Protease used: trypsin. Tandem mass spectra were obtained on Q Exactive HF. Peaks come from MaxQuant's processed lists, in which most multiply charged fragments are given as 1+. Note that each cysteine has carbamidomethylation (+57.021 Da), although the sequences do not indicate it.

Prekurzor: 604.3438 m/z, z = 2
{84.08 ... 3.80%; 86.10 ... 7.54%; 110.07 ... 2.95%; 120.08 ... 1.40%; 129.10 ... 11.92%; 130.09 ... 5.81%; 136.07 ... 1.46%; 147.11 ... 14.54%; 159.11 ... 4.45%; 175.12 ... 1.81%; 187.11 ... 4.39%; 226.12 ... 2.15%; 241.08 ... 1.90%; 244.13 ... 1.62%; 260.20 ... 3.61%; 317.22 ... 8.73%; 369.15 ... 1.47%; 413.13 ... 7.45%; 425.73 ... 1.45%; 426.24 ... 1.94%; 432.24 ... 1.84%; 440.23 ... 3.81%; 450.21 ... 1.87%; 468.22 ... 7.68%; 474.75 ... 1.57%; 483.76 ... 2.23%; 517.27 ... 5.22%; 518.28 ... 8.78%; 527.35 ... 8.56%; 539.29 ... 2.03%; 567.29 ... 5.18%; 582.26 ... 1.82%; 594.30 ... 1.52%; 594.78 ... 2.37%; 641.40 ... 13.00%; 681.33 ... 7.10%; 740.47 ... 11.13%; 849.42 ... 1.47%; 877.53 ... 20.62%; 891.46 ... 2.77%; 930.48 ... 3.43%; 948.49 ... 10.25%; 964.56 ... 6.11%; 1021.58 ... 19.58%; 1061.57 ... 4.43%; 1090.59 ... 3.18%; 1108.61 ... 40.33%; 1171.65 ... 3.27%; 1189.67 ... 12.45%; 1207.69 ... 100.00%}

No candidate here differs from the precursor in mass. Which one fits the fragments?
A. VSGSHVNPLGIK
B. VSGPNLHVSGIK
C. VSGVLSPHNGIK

VSGSHVNPLGIK, option A. Matched fragment ions of the b and y series: 19 for A, 12 for B and 12 for C.

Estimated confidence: near certain
Matched peaks: 84.08 = immonium K-NH3, 86.10 = immonium L/I, 110.07 = immonium H, 129.10 = y1-H2O, 130.09 = y1-NH3, 147.11 = y1, 159.11 = a2, 187.11 = b2, 226.12 = b3-H2O, 244.13 = b3, 260.20 = y2, 317.22 = y3, 369.15 = internal SGSH, 440.23 = a5, 450.21 = b5-H2O, 468.22 = b5, 474.75 = b10 2+, 527.35 = y5, 539.29 = a6, 567.29 = b6, 641.40 = y6, 681.33 = b7, 740.47 = y7, 877.53 = y8, 891.46 = b9, 930.48 = b10-H2O, 948.49 = b10, 964.56 = y9, 1021.58 = y10, 1061.57 = b11, 1090.59 = y11-H2O, 1108.61 = y11, 1207.69 = prec